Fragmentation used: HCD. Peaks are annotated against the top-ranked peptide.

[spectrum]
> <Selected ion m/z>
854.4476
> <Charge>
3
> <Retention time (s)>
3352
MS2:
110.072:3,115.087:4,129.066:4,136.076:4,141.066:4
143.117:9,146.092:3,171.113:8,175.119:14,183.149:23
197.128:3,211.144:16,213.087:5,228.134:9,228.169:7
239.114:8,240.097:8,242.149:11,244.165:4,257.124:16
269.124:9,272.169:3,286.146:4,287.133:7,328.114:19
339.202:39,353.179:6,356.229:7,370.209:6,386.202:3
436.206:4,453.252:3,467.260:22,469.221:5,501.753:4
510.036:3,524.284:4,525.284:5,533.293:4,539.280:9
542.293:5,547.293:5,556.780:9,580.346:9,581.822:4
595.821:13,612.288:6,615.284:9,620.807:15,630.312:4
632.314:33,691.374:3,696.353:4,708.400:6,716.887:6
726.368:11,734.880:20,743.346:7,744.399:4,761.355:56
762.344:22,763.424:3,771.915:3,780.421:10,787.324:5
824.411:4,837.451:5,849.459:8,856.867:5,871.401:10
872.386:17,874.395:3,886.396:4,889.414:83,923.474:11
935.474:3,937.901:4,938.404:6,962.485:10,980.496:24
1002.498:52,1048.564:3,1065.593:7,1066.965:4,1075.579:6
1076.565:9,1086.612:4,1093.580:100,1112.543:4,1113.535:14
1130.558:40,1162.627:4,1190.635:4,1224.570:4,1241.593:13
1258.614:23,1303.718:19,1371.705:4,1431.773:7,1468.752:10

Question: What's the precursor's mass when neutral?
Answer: It is 2560.321 Da, since (m/z − 1.00728) × 3 gives that value.

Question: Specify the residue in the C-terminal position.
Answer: Arginine [R].

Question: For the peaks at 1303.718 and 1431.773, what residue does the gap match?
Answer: Peak-to-peak difference 128.055; matches glutamine (Q), residue mass 128.059.

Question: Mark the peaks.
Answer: {"y1": 175.119, "y6": 761.355, "y7": 889.414, "y8": 1002.498, "y8^2": 501.753, "y9": 1130.558, "y10": 1258.614, "y11": 1371.705, "y12": 1468.752, "y12^2": 734.880, "b2": 171.113, "b8": 849.459, "b9": 980.496, "b10": 1093.580, "b10^2": 547.293, "b11": 1190.635, "b11^2": 595.821, "b12": 1303.718, "b13": 1431.773, "b14^2": 780.421, "y2-NH3": 287.133, "y3-NH3": 386.202, "y6-H2O": 743.346, "y7-H2O": 871.401, "y7-NH3": 872.386, "y7-H2O^2": 436.206, "y9-H2O": 1112.543, "y9-NH3": 1113.535, "y9-H2O^2": 556.780, "y10-NH3": 1241.593, "y10-H2O^2": 620.807, "y12-NH3^2": 726.368, "b9-H2O": 962.485, "b10-H2O": 1075.579, "b14-NH3^2": 771.915, "a2": 143.117, "int. LP-CO": 183.149, "int. LP": 211.144, "int. VQ": 228.134, "int. IQ": 242.149, "int. QQ": 257.124, "int. PIQ": 339.202, "int. IQQ": 370.209, "int. PIQQ": 467.260, "int. LHSM": 469.221, "int. PIQQL": 580.346, "int. PIQQLQ": 708.400, "imm. H": 110.072}

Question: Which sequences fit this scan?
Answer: GIVQNLHSMLPIQQLQDWGVER (confidence 99%)

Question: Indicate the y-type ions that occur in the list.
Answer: y1, y6, y7, y8, y9, y10, y11 and y12.

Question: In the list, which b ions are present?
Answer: b2, b8, b9, b10, b11, b12, b13 and b14.

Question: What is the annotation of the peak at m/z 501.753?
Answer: The identity of the m/z 501.753 peak is y8^2: the last 8 residues (LQDWGVER), charge 2+.